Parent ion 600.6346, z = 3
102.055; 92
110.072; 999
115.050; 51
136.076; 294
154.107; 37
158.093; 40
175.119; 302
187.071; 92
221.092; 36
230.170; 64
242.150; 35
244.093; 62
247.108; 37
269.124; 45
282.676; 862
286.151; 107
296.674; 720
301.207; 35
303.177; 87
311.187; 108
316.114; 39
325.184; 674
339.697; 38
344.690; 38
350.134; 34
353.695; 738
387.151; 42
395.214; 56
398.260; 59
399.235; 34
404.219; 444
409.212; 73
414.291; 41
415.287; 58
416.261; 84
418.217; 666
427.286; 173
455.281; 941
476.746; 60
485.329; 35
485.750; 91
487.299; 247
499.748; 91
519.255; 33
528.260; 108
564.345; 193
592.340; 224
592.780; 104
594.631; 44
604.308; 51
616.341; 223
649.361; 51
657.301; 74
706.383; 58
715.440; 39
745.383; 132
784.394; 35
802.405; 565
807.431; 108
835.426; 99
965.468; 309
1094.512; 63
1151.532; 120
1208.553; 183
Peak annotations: 175.119 y1 +R, 1151.532 y11, 1208.553 y12 +G, 301.207 b1 +[+229.1629]-A, 398.260 b2 +P, 455.281 b3 +G, 592.340 b4 +H, 296.674 b4²⁺, 649.361 b5 +G, 325.184 b5²⁺, 807.431 b7 +AS, 404.219 b7²⁺, 158.093 y1-NH3, 395.214 b7-H2O²⁺, 427.286 a3, 564.345 a4, 594.631 precursor-H2O³⁺, 110.072 imm. H, 230.170 tag ion
ID: [+229.1629]-APGHGASVDDSPFGTR
Estimated probability: 90%
Modifications: a TMT 6/10/11-plex tag on the N-terminus
Formula: C74[13C]4H119N22[15N]O26
Backbone bonds with an ion: 7 of 15
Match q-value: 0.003
Source protein: PPFIA binding protein 1 (Ppfibp1, A0A8I6ATF2)
Protein positions: 506-521
Species: Rattus norvegicus
Order not fixed by the main ion series: A6-S7, V8-T15

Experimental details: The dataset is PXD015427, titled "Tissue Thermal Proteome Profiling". The sample was obtained from Rattus norvegicus. Digestion enzyme: trypsin. The peptide ions were fragmented by HCD; the mass spectrometer was Q Exactive.